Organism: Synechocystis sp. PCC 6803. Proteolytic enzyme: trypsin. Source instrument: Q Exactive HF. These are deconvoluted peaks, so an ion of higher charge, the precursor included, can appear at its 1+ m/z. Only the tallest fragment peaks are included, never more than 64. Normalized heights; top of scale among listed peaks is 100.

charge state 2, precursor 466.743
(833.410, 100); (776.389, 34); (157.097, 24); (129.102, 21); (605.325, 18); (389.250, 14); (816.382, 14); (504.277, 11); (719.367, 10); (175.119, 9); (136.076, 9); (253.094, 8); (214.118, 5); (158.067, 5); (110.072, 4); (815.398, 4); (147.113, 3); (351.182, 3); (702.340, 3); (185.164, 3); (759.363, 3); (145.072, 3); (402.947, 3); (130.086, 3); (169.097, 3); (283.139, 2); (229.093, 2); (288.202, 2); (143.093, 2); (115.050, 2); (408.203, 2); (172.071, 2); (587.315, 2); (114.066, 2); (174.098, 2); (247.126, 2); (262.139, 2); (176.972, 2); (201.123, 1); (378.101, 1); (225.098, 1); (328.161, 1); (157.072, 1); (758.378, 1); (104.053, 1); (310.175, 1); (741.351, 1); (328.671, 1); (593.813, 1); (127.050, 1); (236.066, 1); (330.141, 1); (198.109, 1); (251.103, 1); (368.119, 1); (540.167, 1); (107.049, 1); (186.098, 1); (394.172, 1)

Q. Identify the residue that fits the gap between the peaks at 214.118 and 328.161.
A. The match is asparagine (N): gap 114.043, residue mass 114.043.

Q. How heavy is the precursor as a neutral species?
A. Taking the proton mass 1.00728 off the m/z and then multiplying by 2 gives 931.471 Da.

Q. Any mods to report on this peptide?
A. No.

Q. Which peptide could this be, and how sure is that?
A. VGGNTDTLR
Assignment confidence: 0.99

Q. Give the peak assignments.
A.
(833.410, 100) y8; (776.389, 34) y7; (157.097, 24) b2; (129.102, 21) a2; (605.325, 18) y5; (389.250, 14) y3; (816.382, 14) y8-NH3; (504.277, 11) y4; (719.367, 10) y6; (175.119, 9) y1; (136.076, 9) unassigned; (253.094, 8) unassigned; (214.118, 5) b3; (158.067, 5) unassigned; (110.072, 4) unassigned; (815.398, 4) y8-H2O; (147.113, 3) unassigned; (351.182, 3) y6-H2O++; (702.340, 3) y6-NH3; (185.164, 3) unassigned; (759.363, 3) y7-NH3; (145.072, 3) unassigned; (402.947, 3) unassigned; (130.086, 3) unassigned; (169.097, 3) unassigned; (283.139, 2) unassigned; (229.093, 2) internal-GGN; (288.202, 2) y2; (143.093, 2) unassigned; (115.050, 2) internal-GG; (408.203, 2) y8-H2O++; (172.071, 2) internal-GN; (587.315, 2) y5-H2O; (114.066, 2) unassigned; (174.098, 2) unassigned; (247.126, 2) unassigned; (262.139, 2) unassigned; (176.972, 2) unassigned; (201.123, 1) unassigned; (378.101, 1) unassigned; (225.098, 1) unassigned; (328.161, 1) b4; (157.072, 1) unassigned; (758.378, 1) unassigned; (104.053, 1) unassigned; (310.175, 1) unassigned; (741.351, 1) unassigned; (328.671, 1) unassigned; (593.813, 1) unassigned; (127.050, 1) unassigned; (236.066, 1) unassigned; (330.141, 1) internal-GGNT; (198.109, 1) unassigned; (251.103, 1) unassigned; (368.119, 1) unassigned; (540.167, 1) unassigned; (107.049, 1) unassigned; (186.098, 1) unassigned; (394.172, 1) unassigned

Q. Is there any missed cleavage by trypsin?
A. Zero.

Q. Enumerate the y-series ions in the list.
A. y1, y2, y3, y4, y5, y6, y7 and y8.